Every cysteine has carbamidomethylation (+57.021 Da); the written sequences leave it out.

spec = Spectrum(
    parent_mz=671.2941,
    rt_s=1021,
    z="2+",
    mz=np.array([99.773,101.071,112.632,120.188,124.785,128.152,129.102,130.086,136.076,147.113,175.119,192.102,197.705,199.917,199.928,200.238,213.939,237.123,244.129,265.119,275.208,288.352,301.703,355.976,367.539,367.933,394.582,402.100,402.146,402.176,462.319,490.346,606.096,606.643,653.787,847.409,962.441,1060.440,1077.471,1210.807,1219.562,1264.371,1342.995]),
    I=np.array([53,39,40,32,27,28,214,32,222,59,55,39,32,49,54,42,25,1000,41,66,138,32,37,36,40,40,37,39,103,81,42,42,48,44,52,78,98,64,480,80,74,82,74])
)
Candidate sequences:
1) TYDDDENVDKK (0.99)
PTMs: none
Formula: C55H84N14O25
Theoretical neutral mass: 1340.5732 Da
Precursor mass error: +0.3 ppm
Explained intensity: 62%
Source protein: BCL domain-containing protein (A0A5K4EZG3)
Precursor neutral mass: 1340.574 Da
Order taken from the database: T1-Y2, D5-D9
Peak identities:
  147.113 y1 +K
  275.208 y2 +K
  847.409 y7
  962.441 y8 +D
  1077.471 y9 +D
  265.119 b2 +TY
  129.102 y1-H2O
  130.086 y1-NH3
  1060.440 y9-NH3
  237.123 a2
  244.129 internal DK
  136.076 Imm-Y

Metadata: Derived from Schistosoma mansoni. Sample details: material: esophageal fragment; time: adult, 45 days after mouse infection. The peptides result from digestion with trypsin.